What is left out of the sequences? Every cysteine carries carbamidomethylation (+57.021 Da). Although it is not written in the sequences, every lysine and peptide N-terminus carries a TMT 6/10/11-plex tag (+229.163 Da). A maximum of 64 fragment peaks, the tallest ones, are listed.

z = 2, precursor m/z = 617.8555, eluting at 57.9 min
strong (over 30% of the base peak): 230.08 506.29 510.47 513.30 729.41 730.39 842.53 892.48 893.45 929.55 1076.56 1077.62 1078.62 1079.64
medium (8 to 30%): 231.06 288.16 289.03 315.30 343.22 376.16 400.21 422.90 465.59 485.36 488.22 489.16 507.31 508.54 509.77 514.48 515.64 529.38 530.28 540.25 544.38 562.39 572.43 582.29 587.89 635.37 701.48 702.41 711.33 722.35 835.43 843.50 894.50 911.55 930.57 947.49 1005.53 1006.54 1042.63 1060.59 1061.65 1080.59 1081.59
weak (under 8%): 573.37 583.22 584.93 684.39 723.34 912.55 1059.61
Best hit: LGLSELSMR
Assignment confidence: high
PTMs: only the fixed ones
Chemical formula: C50[13C]4H96N13[15N]O16S
Monoisotopic mass: 1233.6954 Da
Mass error: +0.8 ppm
Matched intensity: 58%
Backbone bonds with an ion: 8 of 8
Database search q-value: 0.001
Measured neutral mass: 1233.696 Da
Ions assigned:
288.16 → y2-H2O
315.30 → a1
343.22 → b1
376.16 → y3-NH3
400.21 → b2
485.36 → a3
488.22 → y4-H2O
506.29 → y4
507.31 → y4 iso1
513.30 → b3
514.48 → b3 iso1
572.43 → a4
582.29 → b4-H2O
583.22 → b4-H2O iso1
635.37 → y5
701.48 → a5
711.33 → b5-H2O
722.35 → y6
723.34 → y6 iso1
729.41 → b5
730.39 → b5 iso1
835.43 → y7
842.53 → b6
843.50 → b6 iso1
892.48 → y8
893.45 → y8 iso1
911.55 → b7-H2O
929.55 → b7
930.57 → b7 iso1
1042.63 → b8-H2O
1060.59 → b8
1061.65 → b8 iso1

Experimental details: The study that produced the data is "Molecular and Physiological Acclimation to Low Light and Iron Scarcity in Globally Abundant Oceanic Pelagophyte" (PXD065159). The sample was obtained from Pelagomonas calceolata. Experimental condition: strain: CCMP1756; material: cells; medium: Aquil synthetic seawater; mixed conditions: iron replete, deplete and resupply at high and low light, day and night, plus pooled reference; fraction: 4. Enzymatic digestion was performed using trypsin. The peptide ions were fragmented by CID; the mass spectrometer was LTQ Orbitrap Velos. Fragment masses are of low resolution, good to about 0.5 m/z.